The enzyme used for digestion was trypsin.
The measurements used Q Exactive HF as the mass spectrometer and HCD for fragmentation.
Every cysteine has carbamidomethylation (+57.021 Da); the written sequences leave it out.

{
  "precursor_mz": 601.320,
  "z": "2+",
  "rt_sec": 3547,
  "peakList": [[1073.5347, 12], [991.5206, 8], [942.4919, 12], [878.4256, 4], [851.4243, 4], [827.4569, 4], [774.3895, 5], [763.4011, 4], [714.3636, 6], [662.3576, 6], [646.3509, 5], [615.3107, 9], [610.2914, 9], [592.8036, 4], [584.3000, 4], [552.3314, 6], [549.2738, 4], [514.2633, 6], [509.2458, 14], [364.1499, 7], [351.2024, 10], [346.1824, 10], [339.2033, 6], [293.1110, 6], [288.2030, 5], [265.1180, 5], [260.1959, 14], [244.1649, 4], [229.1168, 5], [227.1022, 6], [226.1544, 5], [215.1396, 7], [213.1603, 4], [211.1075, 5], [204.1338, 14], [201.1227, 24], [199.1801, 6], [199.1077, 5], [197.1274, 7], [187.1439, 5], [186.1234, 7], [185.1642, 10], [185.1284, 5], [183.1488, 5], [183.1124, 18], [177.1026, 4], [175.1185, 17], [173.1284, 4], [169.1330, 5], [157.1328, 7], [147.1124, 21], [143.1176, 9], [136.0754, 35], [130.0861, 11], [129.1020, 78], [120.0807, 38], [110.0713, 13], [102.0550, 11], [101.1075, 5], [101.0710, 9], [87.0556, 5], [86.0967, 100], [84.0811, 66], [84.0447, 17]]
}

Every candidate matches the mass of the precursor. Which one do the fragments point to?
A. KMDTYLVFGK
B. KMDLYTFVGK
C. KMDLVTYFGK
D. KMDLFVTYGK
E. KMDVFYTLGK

Option C. b and y ions matched: 7 for A, 5 for B, 9 for C, 5 for D and 5 for E.

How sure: firm
Matched peaks: 86.0967 Imm-L/I, 129.1020 y1-H2O, 84.0811 Imm-K-NH3, 120.0807 Imm-F, 136.0754 Imm-Y, 147.1124 y1, 204.1338 y2, 942.4919 y8, 1073.5347 y9, 130.0861 y1-NH3, 351.2024 y3, 615.3107 y5, 186.1234 y2-H2O, 514.2633 y4, 101.1075 a1, 827.4569 y7, 851.4243 b7, 592.8036 precursor-NH3²⁺